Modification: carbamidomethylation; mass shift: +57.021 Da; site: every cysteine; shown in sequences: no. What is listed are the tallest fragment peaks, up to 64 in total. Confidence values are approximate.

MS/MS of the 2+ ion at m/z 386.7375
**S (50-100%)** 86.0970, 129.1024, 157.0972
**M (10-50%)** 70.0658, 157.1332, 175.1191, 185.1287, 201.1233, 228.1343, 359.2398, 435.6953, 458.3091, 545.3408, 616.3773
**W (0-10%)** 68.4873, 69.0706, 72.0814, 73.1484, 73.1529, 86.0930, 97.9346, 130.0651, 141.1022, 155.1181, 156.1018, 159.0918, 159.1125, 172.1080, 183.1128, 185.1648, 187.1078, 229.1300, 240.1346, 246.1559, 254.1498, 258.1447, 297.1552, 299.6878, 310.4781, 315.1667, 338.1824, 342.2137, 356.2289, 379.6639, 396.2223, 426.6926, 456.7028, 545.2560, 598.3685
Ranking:
* GVTGVIAR | 99%
Chemical formula: C33H61N11O10; Explained intensity: 72%; Bond coverage: 6 of 7; From protein: Uncharacterized protein (NEMVEDRAFT_v1g197876, A7RJ50); Protein positions: 436-443; Taxon: Nematostella vectensis; Neutral mass: 771.460 Da
Assignments: 72.0814 -> immonium V | 86.0970 -> immonium L/I | 129.1024 -> a2 | 157.0972 -> b2 | 157.1332 -> int. IA-28 | 175.1191 -> y1 | 183.1128 -> int. VT-18 | 185.1287 -> int. IA | 201.1233 -> int. VT | 229.1300 -> y2-17 | 240.1346 -> b3-18 | 246.1559 -> y2 | 258.1447 -> b3 | 297.1552 -> b4-18 | 299.6878 -> y6-18(2+) | 315.1667 -> b4 | 342.2137 -> y3-17 | 359.2398 -> y3 | 396.2223 -> b5-18 | 458.3091 -> y4 | 598.3685 -> y6-18 | 616.3773 -> y6

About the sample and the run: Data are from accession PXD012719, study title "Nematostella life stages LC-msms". Taxonomy: Nematostella vectensis. Proteins were proteolysed with trypsin. Instrument and fragmentation method: Q Exactive, HCD.